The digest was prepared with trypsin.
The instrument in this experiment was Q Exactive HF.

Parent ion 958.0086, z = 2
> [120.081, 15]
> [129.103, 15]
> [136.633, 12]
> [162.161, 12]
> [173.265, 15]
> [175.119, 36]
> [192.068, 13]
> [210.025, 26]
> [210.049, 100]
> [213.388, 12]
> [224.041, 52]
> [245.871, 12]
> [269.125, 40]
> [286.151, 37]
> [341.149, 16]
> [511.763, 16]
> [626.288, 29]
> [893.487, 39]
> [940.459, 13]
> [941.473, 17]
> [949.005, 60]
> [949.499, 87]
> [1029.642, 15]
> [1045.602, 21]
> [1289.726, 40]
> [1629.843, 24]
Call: ERPQDIMPLTELFVAR (probable)
Precursor mass error: -0.4 ppm; Explained intensity: 52%; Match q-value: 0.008; Measured neutral mass: 1914.003 Da; Order not fixed by the main ion series: P3-D5, I6-M7, P8-A15
Assignments: Imm-F 120.08 | y1 175.12 | b2-NH3 269.13 | b2 286.15 | b5 626.29 | y15++ 893.49 | p-H2O++ 949.01 | p-NH3++ 949.50 | y9 1045.60 | y11 1289.73